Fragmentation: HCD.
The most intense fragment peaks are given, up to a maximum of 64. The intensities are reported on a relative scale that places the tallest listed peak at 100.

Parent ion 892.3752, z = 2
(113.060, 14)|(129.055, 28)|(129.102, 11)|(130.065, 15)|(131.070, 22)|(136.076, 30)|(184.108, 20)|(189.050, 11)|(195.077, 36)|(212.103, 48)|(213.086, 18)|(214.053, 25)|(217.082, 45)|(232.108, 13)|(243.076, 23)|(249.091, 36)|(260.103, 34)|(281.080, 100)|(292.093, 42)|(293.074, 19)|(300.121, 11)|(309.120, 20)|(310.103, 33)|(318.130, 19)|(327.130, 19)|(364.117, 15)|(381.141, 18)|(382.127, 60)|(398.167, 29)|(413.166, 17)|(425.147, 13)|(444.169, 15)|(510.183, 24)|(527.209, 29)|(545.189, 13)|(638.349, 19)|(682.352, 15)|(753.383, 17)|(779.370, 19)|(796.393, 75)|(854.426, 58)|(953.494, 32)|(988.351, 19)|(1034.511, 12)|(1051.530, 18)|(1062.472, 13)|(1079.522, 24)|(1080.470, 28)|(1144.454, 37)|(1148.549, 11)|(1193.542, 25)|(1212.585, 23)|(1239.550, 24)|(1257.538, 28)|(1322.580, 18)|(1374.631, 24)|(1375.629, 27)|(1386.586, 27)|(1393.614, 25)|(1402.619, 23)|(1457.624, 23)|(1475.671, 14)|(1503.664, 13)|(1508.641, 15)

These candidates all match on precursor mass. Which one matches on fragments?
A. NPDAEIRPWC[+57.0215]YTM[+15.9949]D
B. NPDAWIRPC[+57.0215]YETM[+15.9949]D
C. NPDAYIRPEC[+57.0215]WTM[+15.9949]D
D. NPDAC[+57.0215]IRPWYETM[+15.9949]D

The answer is A, NPDAEIRPWC[+57.0215]YTM[+15.9949]D. Matching b and y ions: 17 for A, 9 for B, 9 for C and 9 for D.

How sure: firm
Peak labels: 136.076 -> Y immonium, 184.108 -> a2, 195.077 -> b2-NH3, 212.103 -> b2, 213.086 -> PD internal, 217.082 -> y2-CH4SO, 249.091 -> TM[+15.9949] internal, 281.080 -> y2, 309.120 -> b3-H2O, 310.103 -> b3-NH3, 318.130 -> y3-CH4SO, 327.130 -> b3, 364.117 -> y3-H2O, 381.141 -> b4-NH3, 382.127 -> y3, 398.167 -> b4, 413.166 -> PDAE internal, 425.147 -> C[+57.0215]YT internal, 444.169 -> PWC[+57.0215] internal, 510.183 -> b5-NH3, 527.209 -> b5, 545.189 -> y4, 682.352 -> PDAEIR internal, 779.370 -> b7-NH3, 796.393 -> b7, 988.351 -> y7, 1051.530 -> a9, 1079.522 -> b9, 1144.454 -> y8, 1193.542 -> y9-CH4SO, 1239.550 -> b10, 1257.538 -> y9, 1322.580 -> y10-CH4SO, 1374.631 -> a11, 1375.629 -> a11 iso1, 1386.586 -> y10, 1393.614 -> y11-CH4SO, 1402.619 -> b11, 1457.624 -> y11, 1475.671 -> a12, 1503.664 -> b12, 1508.641 -> y12-CH4SO